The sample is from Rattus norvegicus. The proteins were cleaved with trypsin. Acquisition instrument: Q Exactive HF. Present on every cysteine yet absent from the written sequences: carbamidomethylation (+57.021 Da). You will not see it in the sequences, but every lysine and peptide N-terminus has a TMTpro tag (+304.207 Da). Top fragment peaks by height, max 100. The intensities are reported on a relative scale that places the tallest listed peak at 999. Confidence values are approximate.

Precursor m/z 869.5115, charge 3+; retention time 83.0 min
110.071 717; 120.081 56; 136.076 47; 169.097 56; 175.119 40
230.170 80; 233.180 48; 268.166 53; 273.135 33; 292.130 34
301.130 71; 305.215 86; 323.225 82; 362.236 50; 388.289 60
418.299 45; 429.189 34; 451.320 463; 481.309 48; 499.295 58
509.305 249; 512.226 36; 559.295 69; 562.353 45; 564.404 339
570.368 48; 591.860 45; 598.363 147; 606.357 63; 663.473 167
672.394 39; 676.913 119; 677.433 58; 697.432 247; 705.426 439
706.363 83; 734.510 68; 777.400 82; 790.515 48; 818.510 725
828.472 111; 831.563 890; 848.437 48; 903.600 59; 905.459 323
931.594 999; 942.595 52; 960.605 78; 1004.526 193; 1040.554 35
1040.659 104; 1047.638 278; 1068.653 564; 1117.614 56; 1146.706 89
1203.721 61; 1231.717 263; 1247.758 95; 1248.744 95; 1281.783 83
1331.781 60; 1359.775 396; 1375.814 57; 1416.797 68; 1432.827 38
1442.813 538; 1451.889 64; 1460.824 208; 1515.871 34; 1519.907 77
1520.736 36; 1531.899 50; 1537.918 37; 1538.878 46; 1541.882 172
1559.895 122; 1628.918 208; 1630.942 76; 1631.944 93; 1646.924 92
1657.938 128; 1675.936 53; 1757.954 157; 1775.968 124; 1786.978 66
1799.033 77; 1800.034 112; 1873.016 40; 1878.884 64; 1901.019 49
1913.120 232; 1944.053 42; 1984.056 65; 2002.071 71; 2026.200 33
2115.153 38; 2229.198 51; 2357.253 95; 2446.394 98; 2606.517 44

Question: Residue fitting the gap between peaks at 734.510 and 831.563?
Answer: The gap is 97.053, which matches proline (P), residue mass 97.053.

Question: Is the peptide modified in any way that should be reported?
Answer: No, none.

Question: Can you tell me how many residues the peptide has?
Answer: 18 residues.

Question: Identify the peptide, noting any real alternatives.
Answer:
1) GFPVLLHYQTVSEPAVIK (high)

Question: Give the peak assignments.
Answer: y1 451.320, y2 564.404, y3 663.473, y4 734.510, y5 831.563, y6 960.605, y7 1047.638, y8 1146.706, y9 1247.758, y10 1375.814, y11 1538.878, y12 1675.936, b1 362.236, b2 509.305, b3 606.357, b4 705.426, b5 818.510, b6 931.594, b7 1068.653, b8 1231.717, b9 1359.775, b10 1460.824, b11 1559.895, b12 1646.924, b13 1775.968, b14 1873.016, b15 1944.053, y6-H2O 942.595, y12-H2O 1657.938, b10-H2O 1442.813, b11-H2O 1541.882, b12-H2O 1628.918, b13-H2O 1757.954, a2 481.309, a4 677.433, a5 790.515, a6 903.600, a7 1040.659, a8 1203.721, a9 1331.781, a10 1432.827, a11 1531.899, precursor 2606.517, internal PA 169.097, internal PAV 268.166, internal HY-CO 273.135, internal YQ 292.130, internal HY 301.130, internal HYQ 429.189, Imm-H 110.071, Imm-F 120.081, Imm-Y 136.076, intact tag 305.215